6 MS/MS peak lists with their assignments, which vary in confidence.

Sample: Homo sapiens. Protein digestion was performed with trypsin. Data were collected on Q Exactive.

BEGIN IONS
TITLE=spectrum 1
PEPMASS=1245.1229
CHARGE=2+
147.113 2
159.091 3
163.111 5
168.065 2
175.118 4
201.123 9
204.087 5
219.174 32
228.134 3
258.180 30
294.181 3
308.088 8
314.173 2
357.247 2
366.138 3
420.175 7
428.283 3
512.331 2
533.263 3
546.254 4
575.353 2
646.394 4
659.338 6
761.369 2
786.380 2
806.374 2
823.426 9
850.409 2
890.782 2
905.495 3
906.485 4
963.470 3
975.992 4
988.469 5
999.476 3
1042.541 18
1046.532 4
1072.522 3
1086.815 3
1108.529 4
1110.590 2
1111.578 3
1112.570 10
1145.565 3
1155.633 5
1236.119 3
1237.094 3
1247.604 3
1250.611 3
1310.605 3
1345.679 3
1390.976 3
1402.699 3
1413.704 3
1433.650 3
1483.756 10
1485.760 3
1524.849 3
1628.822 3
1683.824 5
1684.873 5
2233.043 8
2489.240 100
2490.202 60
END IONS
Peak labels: nothing assigned
Possible identities: no peptide assigned

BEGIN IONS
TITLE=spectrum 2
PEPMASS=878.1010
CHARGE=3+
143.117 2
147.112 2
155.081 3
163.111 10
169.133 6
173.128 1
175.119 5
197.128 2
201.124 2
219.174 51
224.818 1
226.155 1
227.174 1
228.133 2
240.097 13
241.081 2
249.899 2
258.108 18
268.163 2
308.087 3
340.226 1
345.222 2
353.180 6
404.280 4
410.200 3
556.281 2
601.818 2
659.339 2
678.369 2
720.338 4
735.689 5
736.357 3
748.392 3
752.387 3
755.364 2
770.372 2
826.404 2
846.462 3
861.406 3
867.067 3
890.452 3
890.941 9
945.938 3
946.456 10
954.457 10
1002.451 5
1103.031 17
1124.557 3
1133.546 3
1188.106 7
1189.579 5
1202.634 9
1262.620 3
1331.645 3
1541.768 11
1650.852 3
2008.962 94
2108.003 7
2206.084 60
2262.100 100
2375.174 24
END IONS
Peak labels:
ion	m/z
y1	175.119
y3	345.222
y7	846.462
y10	1202.634
y10^2	601.818
y11^2	659.339
y12^2	752.387
y15^2	954.457
y16	2008.962
y17	2108.003
y18^2	1103.031
y19	2262.100
y20	2375.174
y20^2	1188.106
b2	258.108
y15-NH3^2	945.938
b2-H2O	240.097
b2-NH3	241.081
b3-H2O	353.180
b4-H2O	410.200
GP internal	155.081
PV-CO internal	169.133
VT-CO internal	173.128
PV internal	197.128
VT internal	201.124
NL internal	228.133
LGP internal	268.163
Possible identities: {"EQLGPVTQEFWDNLEK(+14.02)ETEGLR": "55%", "EQLGPVTQEFWDNLEKETE(+14.02)GLR": "15%", "EQLGPVTQEFWDNLEKE(+14.02)TEGLR": "15%"}
Too few site-determining ions to place the modification firmly.

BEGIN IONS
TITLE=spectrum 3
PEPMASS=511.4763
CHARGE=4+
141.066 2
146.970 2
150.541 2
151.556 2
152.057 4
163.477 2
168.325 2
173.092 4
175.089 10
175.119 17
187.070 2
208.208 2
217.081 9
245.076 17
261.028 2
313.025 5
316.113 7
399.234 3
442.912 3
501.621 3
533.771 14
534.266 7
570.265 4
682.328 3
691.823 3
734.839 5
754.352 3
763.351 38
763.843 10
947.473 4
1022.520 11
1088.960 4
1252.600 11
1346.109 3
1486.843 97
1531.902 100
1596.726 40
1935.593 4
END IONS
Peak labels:
ion	m/z
y1	175.119
y9^2	533.771
y11	1252.600
y13^2	734.839
y14^2	763.351
y15	1596.726
y14-H2O^2	754.352
a2	175.089
ADE internal	316.113
Possible identities: {"MADEAGSEADHEGTHSTK(+14.02)R": "30%", "MADEAGSEADHE(+14.02)GTHSTKR": "10%"}
Too few site-determining ions to place the modification firmly.

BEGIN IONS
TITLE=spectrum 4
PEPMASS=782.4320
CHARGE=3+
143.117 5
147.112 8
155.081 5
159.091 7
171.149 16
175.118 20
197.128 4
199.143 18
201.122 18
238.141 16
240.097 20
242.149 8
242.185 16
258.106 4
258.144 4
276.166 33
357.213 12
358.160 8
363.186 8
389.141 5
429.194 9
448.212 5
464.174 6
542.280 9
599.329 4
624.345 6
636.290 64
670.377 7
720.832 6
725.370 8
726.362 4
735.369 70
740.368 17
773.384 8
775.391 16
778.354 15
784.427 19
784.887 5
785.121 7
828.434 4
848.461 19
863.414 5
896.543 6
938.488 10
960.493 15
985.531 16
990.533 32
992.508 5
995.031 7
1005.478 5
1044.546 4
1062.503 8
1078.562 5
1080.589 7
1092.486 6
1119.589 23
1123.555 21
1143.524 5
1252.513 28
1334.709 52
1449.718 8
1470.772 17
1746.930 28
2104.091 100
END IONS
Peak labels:
ion	m/z
y1	147.112
y3	363.186
y8	848.461
y10	990.533
y11	1119.589
y12^2	624.345
y13	1334.709
y14	1449.718
y14^2	725.370
y17	1746.930
y18^2	938.488
y19^2	995.031
y20	2104.091
b2	242.185
b3	357.213
b5	599.329
b6	670.377
b8	896.543
y2-H2O	258.144
b10-H2O	1080.589
DLE internal	358.160
DLEA internal	429.194
Possible identities: {"LKDLEALLN(+0.98)SKEAALSTALSEK": "98%"}
Matched intensity: 40%; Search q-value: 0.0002

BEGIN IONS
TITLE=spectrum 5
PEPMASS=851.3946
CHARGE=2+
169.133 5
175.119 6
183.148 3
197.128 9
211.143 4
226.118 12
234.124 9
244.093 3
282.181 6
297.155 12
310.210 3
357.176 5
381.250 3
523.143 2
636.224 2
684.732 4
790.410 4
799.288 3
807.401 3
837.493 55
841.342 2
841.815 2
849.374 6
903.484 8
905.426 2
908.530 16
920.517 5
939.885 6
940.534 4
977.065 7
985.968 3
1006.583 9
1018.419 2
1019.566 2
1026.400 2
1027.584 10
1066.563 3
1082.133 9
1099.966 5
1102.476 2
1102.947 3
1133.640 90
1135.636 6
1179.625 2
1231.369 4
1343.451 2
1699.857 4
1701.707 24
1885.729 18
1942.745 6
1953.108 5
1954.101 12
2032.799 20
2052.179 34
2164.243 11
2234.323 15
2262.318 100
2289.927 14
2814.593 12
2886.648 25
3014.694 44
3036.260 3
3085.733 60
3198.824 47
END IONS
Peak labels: nothing assigned
Possible identities: unassigned

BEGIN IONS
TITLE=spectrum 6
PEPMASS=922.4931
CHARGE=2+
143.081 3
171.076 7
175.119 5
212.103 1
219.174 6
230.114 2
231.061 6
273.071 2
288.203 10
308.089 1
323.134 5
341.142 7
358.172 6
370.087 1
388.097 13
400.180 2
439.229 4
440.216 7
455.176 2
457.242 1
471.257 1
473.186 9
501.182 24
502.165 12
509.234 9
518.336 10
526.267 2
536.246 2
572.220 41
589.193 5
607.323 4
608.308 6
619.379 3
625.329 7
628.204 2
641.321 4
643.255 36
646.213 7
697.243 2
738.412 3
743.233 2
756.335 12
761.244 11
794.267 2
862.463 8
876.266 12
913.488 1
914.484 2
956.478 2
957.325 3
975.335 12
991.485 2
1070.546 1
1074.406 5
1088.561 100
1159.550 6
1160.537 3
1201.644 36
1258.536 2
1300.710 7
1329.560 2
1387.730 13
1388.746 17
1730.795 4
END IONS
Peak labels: nothing assigned
Possible identities: unassigned